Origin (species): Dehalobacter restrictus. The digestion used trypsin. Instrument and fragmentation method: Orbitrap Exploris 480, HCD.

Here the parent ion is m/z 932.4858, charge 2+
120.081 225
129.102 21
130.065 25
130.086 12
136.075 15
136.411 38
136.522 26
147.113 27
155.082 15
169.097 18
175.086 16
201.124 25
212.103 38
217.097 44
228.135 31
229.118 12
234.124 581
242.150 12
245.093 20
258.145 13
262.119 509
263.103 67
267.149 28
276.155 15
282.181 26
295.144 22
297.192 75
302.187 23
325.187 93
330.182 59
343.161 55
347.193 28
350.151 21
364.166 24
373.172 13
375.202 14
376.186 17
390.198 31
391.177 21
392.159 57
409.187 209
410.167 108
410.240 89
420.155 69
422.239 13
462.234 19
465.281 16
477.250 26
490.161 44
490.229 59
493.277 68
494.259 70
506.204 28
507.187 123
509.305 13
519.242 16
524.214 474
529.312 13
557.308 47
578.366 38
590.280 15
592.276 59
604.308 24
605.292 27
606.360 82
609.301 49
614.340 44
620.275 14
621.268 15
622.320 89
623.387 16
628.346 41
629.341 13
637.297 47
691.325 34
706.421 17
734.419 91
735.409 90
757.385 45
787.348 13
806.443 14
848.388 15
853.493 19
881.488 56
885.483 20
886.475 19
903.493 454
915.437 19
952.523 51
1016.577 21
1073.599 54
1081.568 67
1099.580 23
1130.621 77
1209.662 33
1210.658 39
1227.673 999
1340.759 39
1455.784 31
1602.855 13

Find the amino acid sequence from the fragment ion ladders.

With a charge of 2+, the precursor at m/z 932.4858 amounts to 1862.957 Da as a neutral molecule.

y series | from C-terminus | start H2O + H+ (19.018):
y1 147.113: +128.095 = K
y2 276.155: +129.042 = E
y3 347.193: +71.038 = A
y4 494.259: +147.066 = F
y5 622.320: +128.061 = Q
y6 735.409: +113.089 = L/I
y7 806.443: +71.034 = A
y8 903.493: +97.050 = P
y9 1016.577: +113.084 = L/I
y10 1073.599: +57.022 = G
y11 1130.621: +57.022 = G
y12 1227.673: +97.052 = P
y13 1340.759: +113.086 = L/I
y14 1455.784: +115.025 = D
y15 1602.855: +147.071 = F
From the last y ion up to MH+: 261.11 = tentatively F + N, order unknown

b series, N-terminal residue first, counted from a proton (1.007):
b2 262.119: +261.112 = tentatively F + N, order unknown
b3 409.187: +147.068 = F
b4 524.214: +115.027 = D
b5 637.297: +113.083 = L/I
b 848.388: +211.091 = tentatively N + P, order unknown

These singly charged ions give only part of the sequence: {261.112}FDLPGGLPALQFAEK. Leu and Ile weigh the same, so both are written L.

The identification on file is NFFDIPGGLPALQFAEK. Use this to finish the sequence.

261.112 Da is NF, whose residues add up to 261.111.
Calculated mass 1862.957 Da; observed 1862.957 Da.

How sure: 99%
Identified fragments: 120.081 is Imm-F, 129.102 is y1-H2O, 130.086 is y1-NH3, 147.113 is y1, 155.082 is int PG, 169.097 is int PA, 201.124 is int DI-CO, 212.103 is int PGG, 228.135 is int GGL, 229.118 is int DI, 234.124 is a2, 242.150 is int LQ, 245.093 is b2-NH3, 258.145 is y2-H2O, 262.119 is b2, 263.103 is int FD, 267.149 is int FF-CO, 276.155 is y2, 282.181 is int LPA, 295.144 is int FF, 325.187 is int IPGG, 347.193 is y3, 376.186 is int FDI, 391.177 is b3-H2O, 392.159 is b3-NH3, 409.187 is b3, 410.240 is int PALQ, 422.239 is int PGGLP, 493.277 is int PGGLPA, 494.259 is y4, 506.204 is b4-H2O, 507.187 is b4-NH3, 524.214 is b4, 557.308 is int PALQF, 604.308 is y5-H2O, 605.292 is y5-NH3, 609.301 is a5, 614.340 is y12^2+, 620.275 is b5-NH3, 622.320 is y5, 628.346 is int PALQFA, 637.297 is b5, 735.409 is y6, 806.443 is y7, 848.388 is b8, 885.483 is y8-H2O, 886.475 is y8-NH3, 903.493 is y8, 1016.577 is y9, 1073.599 is y10, 1130.621 is y11, 1209.662 is y12-H2O, 1210.658 is y12-H2O iso1, 1227.673 is y12, 1340.759 is y13, 1455.784 is y14, 1602.855 is y15